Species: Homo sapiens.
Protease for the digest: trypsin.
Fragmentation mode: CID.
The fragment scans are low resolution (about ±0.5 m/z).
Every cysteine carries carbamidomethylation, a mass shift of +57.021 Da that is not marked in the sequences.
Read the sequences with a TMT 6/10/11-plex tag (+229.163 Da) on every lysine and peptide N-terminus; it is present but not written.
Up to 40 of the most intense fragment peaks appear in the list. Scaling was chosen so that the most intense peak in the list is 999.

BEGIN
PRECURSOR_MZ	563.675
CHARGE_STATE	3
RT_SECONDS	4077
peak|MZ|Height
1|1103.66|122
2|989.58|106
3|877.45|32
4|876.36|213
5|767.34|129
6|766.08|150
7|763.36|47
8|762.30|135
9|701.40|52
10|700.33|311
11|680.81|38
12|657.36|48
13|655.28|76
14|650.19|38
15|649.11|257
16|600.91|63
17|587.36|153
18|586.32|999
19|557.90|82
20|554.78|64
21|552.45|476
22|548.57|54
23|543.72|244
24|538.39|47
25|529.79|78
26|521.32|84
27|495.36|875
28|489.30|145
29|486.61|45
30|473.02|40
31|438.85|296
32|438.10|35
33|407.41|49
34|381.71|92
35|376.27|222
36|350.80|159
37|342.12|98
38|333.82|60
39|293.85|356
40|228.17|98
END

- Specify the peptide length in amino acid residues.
  11 residues long.

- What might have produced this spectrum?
  SGFQINLNPLK (prob. 0.99)

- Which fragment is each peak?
  y3^2 (293.85), y4^2 (350.80), y1 (376.27), b5^2 (381.71), y5^2 (407.41), b6^2 (438.85), y2 (489.30), b7^2 (495.36), b3 or y7^2 (521.32), b8-H2O^2 or b8-NH3^2 (543.72), b8^2 (552.45), prec-H2O^3 (557.90), y3 (586.32), y3 13C (587.36), b9^2 (600.91), b4 (649.11), b4 13C (650.19), b10^2 (657.36), y4 (700.33), y4 13C (701.40), b5 (762.30), b5 13C (763.36), b6 (876.36), b6 13C (877.45), b7 (989.58), b8 (1103.66)

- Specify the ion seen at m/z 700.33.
  m/z 700.33 is identified as y4, representing the last 4 residues (NPLK), charge 1+.

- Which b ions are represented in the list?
  b4, b5, b6, b7, b8, b9 and b10.